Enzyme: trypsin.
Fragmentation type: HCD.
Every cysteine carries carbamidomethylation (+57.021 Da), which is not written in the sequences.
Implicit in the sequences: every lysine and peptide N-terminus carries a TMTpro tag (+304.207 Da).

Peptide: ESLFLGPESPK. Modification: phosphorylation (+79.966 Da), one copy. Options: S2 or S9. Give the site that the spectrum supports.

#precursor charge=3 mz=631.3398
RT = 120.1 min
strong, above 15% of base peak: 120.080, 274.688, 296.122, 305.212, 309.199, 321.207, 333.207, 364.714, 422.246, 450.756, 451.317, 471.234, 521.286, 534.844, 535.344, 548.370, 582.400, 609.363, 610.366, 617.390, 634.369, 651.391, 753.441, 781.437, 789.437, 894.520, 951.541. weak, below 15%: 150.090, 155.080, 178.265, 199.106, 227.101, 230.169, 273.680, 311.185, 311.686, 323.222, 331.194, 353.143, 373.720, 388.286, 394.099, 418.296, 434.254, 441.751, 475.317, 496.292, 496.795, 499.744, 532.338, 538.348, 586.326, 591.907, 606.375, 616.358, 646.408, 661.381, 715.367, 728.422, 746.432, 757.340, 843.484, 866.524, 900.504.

S9 accounts for b3 at 634.369, b4 at 781.437 and b6 at 951.541, which S2 cannot do. Site: S9. Peptide: ESLFLGPES[+79.9663]PK.

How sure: 99%
Labelled peaks: immonium F (120.080), internal-GP (155.080), internal-PE-CO (199.106), internal-PE (227.101), y2^2 (274.688), cleaved tag (305.212), y3-H3PO4^2 (309.199), y4-H3PO4^2 (373.720), internal-PES[+79.9663] (394.099), y5-H3PO4^2 (422.246), b1 (434.254), y6-H3PO4^2 (450.756), y1 (451.317), y5^2 (471.234), y6^2 (499.744), b2 (521.286), y2 (548.370), a3 (606.375), b3-H2O (616.358), y3-H3PO4 (617.390), b3 (634.369), y3 (715.367), y4-H3PO4 (746.432), a4 (753.441), b4 (781.437), y5-H3PO4 (843.484), a5 (866.524), b5 (894.520), y6-H3PO4 (900.504), b6 (951.541)